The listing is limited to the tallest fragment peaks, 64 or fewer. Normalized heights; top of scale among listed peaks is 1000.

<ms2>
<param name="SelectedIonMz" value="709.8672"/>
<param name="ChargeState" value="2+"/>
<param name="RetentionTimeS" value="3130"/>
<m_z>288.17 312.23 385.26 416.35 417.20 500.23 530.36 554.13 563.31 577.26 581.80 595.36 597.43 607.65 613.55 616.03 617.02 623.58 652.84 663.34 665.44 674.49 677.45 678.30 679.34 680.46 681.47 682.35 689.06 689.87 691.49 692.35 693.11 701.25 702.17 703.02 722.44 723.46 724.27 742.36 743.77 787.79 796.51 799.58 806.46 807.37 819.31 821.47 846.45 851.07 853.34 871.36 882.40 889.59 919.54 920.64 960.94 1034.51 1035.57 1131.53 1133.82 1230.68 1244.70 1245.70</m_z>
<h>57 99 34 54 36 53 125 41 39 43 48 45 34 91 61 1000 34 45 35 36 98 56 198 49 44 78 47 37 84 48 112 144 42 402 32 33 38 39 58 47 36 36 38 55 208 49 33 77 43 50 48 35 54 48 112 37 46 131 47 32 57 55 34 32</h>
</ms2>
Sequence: STPVDLEFNQIR
Reliability: 99%
Alternatives: -
Modified residues: none; Mass error: -0.2 ppm; Bonds covered: 9 of 11; Organism: Cutibacterium granulosum
What each peak is: y2 (288.17), b4 (385.26), y3 (416.35), b5 (500.23), y4 (530.36), b6-H2O (595.36), y10^2+ (616.03), y5 (677.45), y5 isotope (678.30), parent-H2O^2+ (701.25), b7 (742.36), y6 (806.46), y6 isotope (807.37), b8 (889.59), y7 (919.54), y7 isotope (920.64), y8 (1034.51), y8 isotope (1035.57), b10 (1131.53), y10 (1230.68), b11 (1244.70), b11 isotope (1245.70)

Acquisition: The sample material stems from Cutibacterium granulosum DSM 20700. Digested with trypsin. Peptides were fragmented with CID and the spectra were recorded on Orbitrap Fusion Lumos. Fragment masses are of low resolution, good to about 0.5 m/z.